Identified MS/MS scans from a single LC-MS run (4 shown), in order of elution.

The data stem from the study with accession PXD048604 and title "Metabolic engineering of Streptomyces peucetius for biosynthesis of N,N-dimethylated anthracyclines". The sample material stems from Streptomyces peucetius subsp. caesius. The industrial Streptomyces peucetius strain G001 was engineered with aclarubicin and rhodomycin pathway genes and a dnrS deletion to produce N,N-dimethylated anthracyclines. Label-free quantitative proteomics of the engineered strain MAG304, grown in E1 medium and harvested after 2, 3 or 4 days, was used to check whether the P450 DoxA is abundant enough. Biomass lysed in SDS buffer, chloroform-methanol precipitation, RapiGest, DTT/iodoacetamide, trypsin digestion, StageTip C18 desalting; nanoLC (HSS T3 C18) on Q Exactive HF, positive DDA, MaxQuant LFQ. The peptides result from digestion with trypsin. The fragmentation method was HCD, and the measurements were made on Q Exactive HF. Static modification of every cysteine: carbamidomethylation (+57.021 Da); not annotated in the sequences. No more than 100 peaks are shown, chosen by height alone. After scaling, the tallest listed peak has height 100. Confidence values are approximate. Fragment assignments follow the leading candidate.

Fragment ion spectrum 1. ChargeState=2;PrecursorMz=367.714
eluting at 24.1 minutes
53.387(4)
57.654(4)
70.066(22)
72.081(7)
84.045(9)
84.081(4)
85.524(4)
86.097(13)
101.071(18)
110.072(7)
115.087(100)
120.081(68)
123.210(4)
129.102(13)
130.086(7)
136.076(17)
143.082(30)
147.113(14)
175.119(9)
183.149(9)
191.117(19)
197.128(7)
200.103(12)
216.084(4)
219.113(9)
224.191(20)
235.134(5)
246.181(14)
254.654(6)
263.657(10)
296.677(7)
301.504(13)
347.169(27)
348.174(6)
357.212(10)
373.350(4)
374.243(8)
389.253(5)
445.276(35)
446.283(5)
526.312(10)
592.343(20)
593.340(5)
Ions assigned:
imm V: 72.08
imm Q-17: 84.05
imm K-17: 84.08
imm Q: 101.07
a2: 115.09
imm F: 120.08
y1-18: 129.10
y1-17: 130.09
b2: 143.08
y1: 147.11
int AF-28: 191.12
int AQ: 200.10
int AF: 219.11
y2: 246.18
y5^2: 296.68
int FAQ: 347.17
int FAQ+i: 348.17
y3-17: 357.21
y3: 374.24
y4: 445.28
y4+i: 446.28
y5: 592.34
Sequence: AAFAQVK
Conf.: confident, 99%

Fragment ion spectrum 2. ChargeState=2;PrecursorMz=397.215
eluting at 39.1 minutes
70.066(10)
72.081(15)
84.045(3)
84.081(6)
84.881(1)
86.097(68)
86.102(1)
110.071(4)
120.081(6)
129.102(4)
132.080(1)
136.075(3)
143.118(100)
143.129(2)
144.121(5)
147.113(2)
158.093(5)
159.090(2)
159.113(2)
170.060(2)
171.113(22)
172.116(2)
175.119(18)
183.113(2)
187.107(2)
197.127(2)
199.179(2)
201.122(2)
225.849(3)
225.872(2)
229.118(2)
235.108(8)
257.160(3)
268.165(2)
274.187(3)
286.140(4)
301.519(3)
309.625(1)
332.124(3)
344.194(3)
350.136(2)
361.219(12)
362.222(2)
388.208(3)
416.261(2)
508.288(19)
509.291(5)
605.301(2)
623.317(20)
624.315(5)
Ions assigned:
imm V: 72.08
imm L/I: 86.10
imm F: 120.08
a2: 143.12
a2+i: 144.12
y1-17: 158.09
int SV-28: 159.11
b2: 171.11
b2+i: 172.12
y1: 175.12
int SV: 187.11
int LD-28: 201.12
int LD: 229.12
int FS: 235.11
y2-17: 257.16
y2: 274.19
b3: 286.14
int DFS-18: 332.12
y3-17: 344.19
int DFS: 350.14
y3: 361.22
y3+i: 362.22
prec-18^2: 388.21
y4: 508.29
y4+i: 509.29
y5-18: 605.30
y5: 623.32
y5+i: 624.32
Sequence: GLDFSVR
Conf.: confident, 99%

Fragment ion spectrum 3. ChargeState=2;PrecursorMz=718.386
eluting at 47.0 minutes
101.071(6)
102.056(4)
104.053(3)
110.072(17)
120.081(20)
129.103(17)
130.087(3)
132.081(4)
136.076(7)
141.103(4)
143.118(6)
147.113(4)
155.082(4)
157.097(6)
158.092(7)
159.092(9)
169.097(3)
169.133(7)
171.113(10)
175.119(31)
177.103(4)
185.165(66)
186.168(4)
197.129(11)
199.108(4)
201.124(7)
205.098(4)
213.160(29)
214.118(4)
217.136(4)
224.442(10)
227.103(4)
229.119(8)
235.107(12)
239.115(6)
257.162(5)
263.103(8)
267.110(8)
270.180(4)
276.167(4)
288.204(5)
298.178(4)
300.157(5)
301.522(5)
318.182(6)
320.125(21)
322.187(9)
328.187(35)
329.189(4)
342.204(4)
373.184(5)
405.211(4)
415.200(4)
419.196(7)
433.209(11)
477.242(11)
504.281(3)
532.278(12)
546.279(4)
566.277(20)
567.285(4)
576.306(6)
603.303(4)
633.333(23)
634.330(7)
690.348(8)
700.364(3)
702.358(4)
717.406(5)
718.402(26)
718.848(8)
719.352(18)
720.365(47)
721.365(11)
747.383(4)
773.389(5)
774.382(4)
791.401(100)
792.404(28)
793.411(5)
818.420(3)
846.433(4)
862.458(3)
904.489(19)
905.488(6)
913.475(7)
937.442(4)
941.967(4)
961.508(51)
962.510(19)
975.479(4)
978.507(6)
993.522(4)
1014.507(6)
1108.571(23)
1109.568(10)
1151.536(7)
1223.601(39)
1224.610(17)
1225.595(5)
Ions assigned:
imm F: 120.08
int GV-28: 129.10
int GI-28: 143.12
int GV: 157.10
y1-17: 158.09
int GI: 171.11
y1: 175.12
int FG-28: 177.10
a2: 185.17
a2+i: 186.17
int ID-28: 201.12
int FG: 205.10
b2: 213.16
int ID: 229.12
int DF-28: 235.11
int DF: 263.10
y2: 276.17
int FGI: 318.18
int DFG: 320.13
b3: 328.19
b3+i: 329.19
y3-17: 373.18
int IDFG: 433.21
y4: 477.24
a5: 504.28
b5: 532.28
y11-17^2: 546.28
y5: 576.31
y12-18^2: 603.30
y6: 633.33
y6+i: 634.33
y7-18: 702.36
y7: 720.37
y7+i: 721.37
y8-18: 773.39
y8-17: 774.38
y8: 791.40
y8+i: 792.40
y8+2i: 793.41
y9: 904.49
y9+i: 905.49
y10: 961.51
y10+i: 962.51
y11: 1108.57
y11+i: 1109.57
y12: 1223.60
y12+i: 1224.61
Sequence: VIDFGIASGVSNTR
Conf.: confident, 99%

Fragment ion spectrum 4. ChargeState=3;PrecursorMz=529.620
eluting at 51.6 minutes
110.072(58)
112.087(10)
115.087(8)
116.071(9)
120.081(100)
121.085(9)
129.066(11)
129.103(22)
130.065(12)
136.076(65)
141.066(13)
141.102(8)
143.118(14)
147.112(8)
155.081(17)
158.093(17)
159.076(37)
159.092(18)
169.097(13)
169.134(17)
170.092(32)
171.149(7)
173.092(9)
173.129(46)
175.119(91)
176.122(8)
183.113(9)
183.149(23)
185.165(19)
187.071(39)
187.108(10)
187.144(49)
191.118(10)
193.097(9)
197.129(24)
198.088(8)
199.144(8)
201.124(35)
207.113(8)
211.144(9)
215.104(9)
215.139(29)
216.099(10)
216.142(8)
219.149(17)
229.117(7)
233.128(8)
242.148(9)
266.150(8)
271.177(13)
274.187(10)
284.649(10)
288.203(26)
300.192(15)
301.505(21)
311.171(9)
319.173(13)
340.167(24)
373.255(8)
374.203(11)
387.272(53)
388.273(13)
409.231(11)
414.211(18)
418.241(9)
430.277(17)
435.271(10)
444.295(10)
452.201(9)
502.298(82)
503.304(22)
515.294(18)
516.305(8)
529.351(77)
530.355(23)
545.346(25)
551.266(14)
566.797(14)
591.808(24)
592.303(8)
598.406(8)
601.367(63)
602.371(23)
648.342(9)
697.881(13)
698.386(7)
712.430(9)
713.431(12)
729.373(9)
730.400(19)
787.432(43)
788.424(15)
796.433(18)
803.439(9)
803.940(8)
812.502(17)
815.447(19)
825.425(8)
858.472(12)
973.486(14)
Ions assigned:
imm R-17: 112.09
y1-17: 158.09
y1: 175.12
y1+i: 176.12
a2: 187.14
b2-18: 197.13
b2: 215.14
b2+i: 216.14
y2-17: 271.18
y2: 288.20
y3: 387.27
y3+i: 388.27
y4: 502.30
y4+i: 503.30
y5: 601.37
y5+i: 602.37
b7: 729.37
y7: 787.43
y8: 858.47
Sequence: TLQSLADAGEVDVLR
Conf.: confident, 99%